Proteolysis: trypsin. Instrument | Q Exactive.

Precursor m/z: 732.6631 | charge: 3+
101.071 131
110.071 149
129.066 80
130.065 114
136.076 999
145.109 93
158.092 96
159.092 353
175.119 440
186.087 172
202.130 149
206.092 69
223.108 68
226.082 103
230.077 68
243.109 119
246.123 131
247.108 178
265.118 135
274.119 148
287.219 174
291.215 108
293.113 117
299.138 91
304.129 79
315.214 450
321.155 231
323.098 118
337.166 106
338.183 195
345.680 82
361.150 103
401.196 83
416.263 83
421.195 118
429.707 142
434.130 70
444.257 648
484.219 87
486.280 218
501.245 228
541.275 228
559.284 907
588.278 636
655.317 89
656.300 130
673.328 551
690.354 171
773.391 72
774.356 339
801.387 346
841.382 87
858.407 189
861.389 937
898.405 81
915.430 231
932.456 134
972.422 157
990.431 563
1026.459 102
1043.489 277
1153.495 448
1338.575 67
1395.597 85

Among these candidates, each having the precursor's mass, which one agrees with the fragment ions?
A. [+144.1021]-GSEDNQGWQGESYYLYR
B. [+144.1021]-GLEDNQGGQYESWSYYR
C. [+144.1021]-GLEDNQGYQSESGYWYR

B, peptide [+144.1021]-GLEDNQGGQYESWSYYR. Matches among the b and y ions: 3 for A, 19 for B and 11 for C.

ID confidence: 0.99
Marked peaks: 101.071 = immonium Q | 136.076 = immonium Y | 145.109 = cleaved tag | 158.092 = y1-NH3 | 159.092 = immonium W | 175.119 = y1 | 186.087 = internal QG | 202.130 = b1 | 230.077 = internal DN | 243.109 = internal NQ | 246.123 = internal SW-CO | 265.118 = internal YE-CO | 274.119 = internal SW | 287.219 = a2 | 293.113 = internal YE | 315.214 = b2 | 321.155 = y2-NH3 | 338.183 = y2 | 361.150 = internal SWS | 416.263 = a3 | 444.257 = b3 | 484.219 = y3-NH3 | 501.245 = y3 | 541.275 = b4-H2O | 559.284 = b4 | 588.278 = y4 | 655.317 = b5-H2O | 656.300 = b5-NH3 | 673.328 = b5 | 773.391 = a6 | 774.356 = y5 | 801.387 = b6 | 841.382 = b7-NH3 | 858.407 = b7 | 861.389 = y6 | 898.405 = b8-NH3 | 915.430 = b8 | 972.422 = y7-H2O | 990.431 = y7 | 1026.459 = b9-NH3 | 1043.489 = b9 | 1153.495 = y8 | 1338.575 = y10 | 1395.597 = y11